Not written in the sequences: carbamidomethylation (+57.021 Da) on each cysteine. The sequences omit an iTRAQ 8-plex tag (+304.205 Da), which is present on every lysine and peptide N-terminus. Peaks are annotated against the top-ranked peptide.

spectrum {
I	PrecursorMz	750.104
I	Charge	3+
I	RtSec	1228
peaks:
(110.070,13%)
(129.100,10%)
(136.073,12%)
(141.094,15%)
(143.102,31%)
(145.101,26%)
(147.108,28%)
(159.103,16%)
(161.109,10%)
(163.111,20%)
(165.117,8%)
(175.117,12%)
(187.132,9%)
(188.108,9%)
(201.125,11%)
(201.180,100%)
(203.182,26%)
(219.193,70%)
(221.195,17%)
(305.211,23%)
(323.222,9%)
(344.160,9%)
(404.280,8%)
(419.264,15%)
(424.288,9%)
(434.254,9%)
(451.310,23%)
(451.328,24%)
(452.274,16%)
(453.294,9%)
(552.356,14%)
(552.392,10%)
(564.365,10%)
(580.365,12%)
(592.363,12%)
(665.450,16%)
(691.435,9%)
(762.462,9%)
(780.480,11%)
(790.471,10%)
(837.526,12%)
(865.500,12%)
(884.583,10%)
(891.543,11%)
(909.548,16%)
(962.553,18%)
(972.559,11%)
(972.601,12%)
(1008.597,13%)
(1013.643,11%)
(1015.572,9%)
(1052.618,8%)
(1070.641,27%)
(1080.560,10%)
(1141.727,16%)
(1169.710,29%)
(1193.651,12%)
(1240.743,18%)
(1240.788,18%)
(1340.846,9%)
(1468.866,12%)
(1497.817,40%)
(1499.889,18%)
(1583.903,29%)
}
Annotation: y1 at 451.310; y2 at 552.356; y3 at 665.450; y4 at 780.480; y6 at 1008.597; b1 at 452.274; b2 at 884.583; b3 at 1013.643; b4 at 1070.641; b5 at 1169.710; b6 at 1240.743; b8 at 1468.866; b9 at 1583.903; y4-H2O at 762.462; b4-H2O at 1052.618; a1 at 424.288; a5 at 1141.727; intact tag at 305.211
ID: FKEGVAVEDLTK (prob. 99%)
Calculated monoisotopic mass: 2247.3243 Da
Species: Arachis hypogaea
Observed mass: 2247.290 Da
Order not fixed by the main ion series: V7-E8

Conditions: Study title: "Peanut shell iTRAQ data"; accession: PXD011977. Sampled organism(s): Arachis hypogaea. Sample conditions: run type: fraction series; material: shell; extract: high-pH reversed-phase peptide fraction; itraq channels: mixed treatment conditions. Protease used: trypsin. Instrument for these spectra: TripleTOF 5600.